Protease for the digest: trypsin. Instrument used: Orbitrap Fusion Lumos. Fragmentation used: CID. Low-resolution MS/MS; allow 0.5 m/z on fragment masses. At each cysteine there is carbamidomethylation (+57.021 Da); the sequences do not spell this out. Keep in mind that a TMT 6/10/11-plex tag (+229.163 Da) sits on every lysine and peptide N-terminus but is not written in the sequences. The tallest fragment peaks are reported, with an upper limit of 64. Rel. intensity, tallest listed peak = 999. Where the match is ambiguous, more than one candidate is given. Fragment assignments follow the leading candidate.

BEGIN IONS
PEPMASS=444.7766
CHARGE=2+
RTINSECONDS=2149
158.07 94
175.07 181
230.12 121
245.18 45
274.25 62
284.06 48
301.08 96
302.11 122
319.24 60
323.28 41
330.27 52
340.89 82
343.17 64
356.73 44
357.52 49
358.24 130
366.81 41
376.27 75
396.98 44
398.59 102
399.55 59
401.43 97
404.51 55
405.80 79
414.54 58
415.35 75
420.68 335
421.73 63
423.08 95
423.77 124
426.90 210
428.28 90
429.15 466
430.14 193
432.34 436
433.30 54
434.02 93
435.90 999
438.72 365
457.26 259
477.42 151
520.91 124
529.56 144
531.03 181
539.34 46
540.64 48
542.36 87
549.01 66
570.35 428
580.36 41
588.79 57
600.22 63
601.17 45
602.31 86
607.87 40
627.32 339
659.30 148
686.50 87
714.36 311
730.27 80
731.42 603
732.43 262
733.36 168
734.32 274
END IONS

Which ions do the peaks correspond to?
158.07  y1-NH3
175.07  y1
245.18  y2-NH3
301.08  y3-H2O
302.11  y3-NH3 or y6++
319.24  y3
330.27  a2
358.24  b2
429.15  a3
432.34  y4
433.30  y4 13C
435.90  p-H2O++
457.26  b3
542.36  a4
570.35  b4
602.31  y6
627.32  b5
714.36  b6

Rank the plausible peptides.
  GAVLGSR (99%)

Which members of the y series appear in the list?
y1, y3, y4 and y6.